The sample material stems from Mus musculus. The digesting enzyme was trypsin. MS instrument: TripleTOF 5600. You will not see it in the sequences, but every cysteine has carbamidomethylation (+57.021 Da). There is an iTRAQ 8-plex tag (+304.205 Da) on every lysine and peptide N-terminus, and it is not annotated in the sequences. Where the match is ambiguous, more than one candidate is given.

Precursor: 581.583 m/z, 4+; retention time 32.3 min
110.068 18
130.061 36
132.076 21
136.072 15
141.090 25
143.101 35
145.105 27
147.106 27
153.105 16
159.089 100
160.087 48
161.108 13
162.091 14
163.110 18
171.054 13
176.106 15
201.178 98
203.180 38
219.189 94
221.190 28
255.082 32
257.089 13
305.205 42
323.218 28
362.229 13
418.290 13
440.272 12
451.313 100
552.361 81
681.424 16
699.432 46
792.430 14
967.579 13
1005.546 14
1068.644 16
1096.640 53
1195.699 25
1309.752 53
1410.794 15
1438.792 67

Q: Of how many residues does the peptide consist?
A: Residues: 11.

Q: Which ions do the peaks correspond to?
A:
451.313  y1 +K
552.361  y2 +T
699.432  y3 +F
1096.640  b4
1195.699  b5 +V
1309.752  b6 +N
1438.792  b7 +E
681.424  y3-H2O
1068.644  a4
1410.794  a7
159.089  imm W

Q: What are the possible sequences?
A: TKEEVNEWFTK
Confidence in the match: 99%

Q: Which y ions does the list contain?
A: y1, y2 and y3.